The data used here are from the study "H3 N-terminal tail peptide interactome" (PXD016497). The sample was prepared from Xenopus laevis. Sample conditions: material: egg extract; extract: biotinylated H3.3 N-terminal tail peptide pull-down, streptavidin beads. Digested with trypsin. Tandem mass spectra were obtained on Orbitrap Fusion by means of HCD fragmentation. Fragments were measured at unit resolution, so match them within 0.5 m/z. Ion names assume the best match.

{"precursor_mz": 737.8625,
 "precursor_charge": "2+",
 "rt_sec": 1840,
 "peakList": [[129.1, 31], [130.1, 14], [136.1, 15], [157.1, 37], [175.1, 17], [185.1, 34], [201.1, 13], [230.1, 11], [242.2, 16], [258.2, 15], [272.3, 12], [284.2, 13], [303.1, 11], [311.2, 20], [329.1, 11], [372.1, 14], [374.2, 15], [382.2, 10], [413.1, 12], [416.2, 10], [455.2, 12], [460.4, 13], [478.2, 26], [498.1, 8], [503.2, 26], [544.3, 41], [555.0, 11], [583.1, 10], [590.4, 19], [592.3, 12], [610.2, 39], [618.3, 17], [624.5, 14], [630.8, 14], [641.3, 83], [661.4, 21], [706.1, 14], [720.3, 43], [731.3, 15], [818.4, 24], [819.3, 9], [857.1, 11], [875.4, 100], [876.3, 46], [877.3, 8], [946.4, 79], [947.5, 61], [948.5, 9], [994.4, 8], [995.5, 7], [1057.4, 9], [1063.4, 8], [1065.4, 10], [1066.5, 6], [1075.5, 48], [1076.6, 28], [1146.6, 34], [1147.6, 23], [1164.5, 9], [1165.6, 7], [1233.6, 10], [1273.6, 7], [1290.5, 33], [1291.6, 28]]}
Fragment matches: 157.1 a2 or y1-H2O | 175.1 y1 | 185.1 b2 | 242.2 b3 | 303.1 y3 | 311.2 b4-H2O | 329.1 b4 | 372.1 a5 | 374.2 y4 | 382.2 b5-H2O | 503.2 y5 | 618.3 y6 | 731.3 y7 | 818.4 y8 | 819.3 y8 M+1 | 875.4 y9 | 876.3 y9 M+1 | 946.4 y10 | 947.5 y10 M+1 | 1057.4 y11-H2O | 1075.5 y11 | 1076.6 y11 M+1 | 1146.6 y12 | 1147.6 y12 M+1 | 1233.6 y13 | 1273.6 y14-NH3 | 1290.5 y14 | 1291.6 y14 M+1
Peptide: ALGSAEAGSLDEAAGR (99%)
Modified residues: none
Chemical formula: C59H99N19O25
Error: +3.0 ppm
Intensity explained: 56%
Bonds covered: 13 of 15
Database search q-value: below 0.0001
Protein match: Tubulin-specific chaperone C (tbcc.L, A0A1L8G690)
Protein positions: 69-84
Observed mass: 1473.710 Da
Order not fixed by the main ion series: A1-L2, A14-G15